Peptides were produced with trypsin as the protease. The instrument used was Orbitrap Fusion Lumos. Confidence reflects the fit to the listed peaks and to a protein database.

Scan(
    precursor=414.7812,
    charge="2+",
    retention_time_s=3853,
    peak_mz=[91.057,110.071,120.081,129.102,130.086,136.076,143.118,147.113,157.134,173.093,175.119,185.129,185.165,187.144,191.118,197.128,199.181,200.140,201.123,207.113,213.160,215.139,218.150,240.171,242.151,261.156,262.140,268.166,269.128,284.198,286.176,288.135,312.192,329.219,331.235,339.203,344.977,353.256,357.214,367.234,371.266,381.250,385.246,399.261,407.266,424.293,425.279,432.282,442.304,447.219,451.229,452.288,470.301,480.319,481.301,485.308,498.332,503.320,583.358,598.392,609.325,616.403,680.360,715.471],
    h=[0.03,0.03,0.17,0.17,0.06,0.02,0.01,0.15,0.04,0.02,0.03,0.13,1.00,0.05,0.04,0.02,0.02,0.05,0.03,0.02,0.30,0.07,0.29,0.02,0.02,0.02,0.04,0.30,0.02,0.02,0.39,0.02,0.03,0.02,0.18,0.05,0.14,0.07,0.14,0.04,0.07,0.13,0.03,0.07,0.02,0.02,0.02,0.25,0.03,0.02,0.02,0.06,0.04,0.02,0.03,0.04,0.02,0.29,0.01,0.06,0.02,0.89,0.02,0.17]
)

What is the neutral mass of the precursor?
827.548 Da [(m/z − 1.00728) × 2].

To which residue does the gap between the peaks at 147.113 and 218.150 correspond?
Between the peaks lies a gap of 71.037, matching alanine (A), for which the residue mass is 71.037.

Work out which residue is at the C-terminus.
Lysine (K).

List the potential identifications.
LVLATLAK
How sure: confident
Close rivals: -

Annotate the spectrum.
y1-H2O: 129.102
y1-NH3: 130.086
y1: 147.113
internal LA-CO: 157.134
internal AT: 173.093
internal LA: 185.129
a2: 185.165
internal TL-CO: 187.144
internal TL-H2O: 197.128
y2-H2O: 200.140
y2-NH3: 201.123
b2: 213.160
internal TL: 215.139
y2: 218.150
internal LAT-H2O: 268.166
internal VLA: 284.198
internal LAT: 286.176
y3: 331.235
internal ATLA: 357.214
internal VLAT: 385.246
internal LATL: 399.261
y4: 432.282
b5-H2O: 480.319
y5-H2O: 485.308
b5: 498.332
y5: 503.320
y6-H2O: 598.392
y6: 616.403
y7: 715.471

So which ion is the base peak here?
It is a2 at m/z 185.165: the first 2 residues (LV), charge 1+, minus CO.

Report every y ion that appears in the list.
y1, y2, y3, y4, y5, y6 and y7.

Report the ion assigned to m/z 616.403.
That peak, m/z 616.403, is y6: the last 6 residues (LATLAK), charge 1+.

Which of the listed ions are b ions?
b2 and b5.